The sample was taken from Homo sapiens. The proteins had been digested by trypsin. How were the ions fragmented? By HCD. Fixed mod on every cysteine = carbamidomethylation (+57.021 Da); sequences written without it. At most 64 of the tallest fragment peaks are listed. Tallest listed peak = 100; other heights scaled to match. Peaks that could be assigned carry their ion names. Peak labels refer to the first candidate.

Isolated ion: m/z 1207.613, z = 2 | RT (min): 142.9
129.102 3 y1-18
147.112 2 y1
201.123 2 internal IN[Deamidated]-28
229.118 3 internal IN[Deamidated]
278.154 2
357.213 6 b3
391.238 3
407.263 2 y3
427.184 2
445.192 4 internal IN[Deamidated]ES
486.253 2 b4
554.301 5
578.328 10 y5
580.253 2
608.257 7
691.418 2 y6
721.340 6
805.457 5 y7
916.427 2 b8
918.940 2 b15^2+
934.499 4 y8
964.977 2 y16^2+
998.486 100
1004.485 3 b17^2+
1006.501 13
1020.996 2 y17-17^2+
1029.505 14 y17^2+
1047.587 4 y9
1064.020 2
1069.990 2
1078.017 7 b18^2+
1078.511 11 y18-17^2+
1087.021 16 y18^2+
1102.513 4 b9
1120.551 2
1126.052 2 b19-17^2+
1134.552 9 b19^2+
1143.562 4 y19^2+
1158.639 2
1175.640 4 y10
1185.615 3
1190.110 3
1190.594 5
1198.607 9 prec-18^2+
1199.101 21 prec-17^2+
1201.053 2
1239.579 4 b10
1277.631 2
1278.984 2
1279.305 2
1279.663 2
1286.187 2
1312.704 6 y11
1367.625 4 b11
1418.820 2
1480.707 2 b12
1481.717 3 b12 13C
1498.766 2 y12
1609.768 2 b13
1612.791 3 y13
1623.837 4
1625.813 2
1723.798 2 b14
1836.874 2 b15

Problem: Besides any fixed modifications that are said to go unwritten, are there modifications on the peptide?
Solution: Modified: yes (deamidation on N3).

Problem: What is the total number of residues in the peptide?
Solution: Residues: 20.

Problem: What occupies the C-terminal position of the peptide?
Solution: The residue is lysine (K).

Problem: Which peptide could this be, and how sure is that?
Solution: KIN[Deamidated]ESTQNWHQLENIGNFIK (prob. 0.99)

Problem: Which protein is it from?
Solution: Calponin-1 (CNN1, P51911), residues 74 to 93.

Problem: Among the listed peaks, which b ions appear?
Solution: b3, b4, b8, b9, b10, b11, b12, b13, b14, b15, b17, b18 and b19.

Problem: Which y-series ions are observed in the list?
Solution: y1, y3, y5, y6, y7, y8, y9, y10, y11, y12, y13, y16, y17, y18 and y19.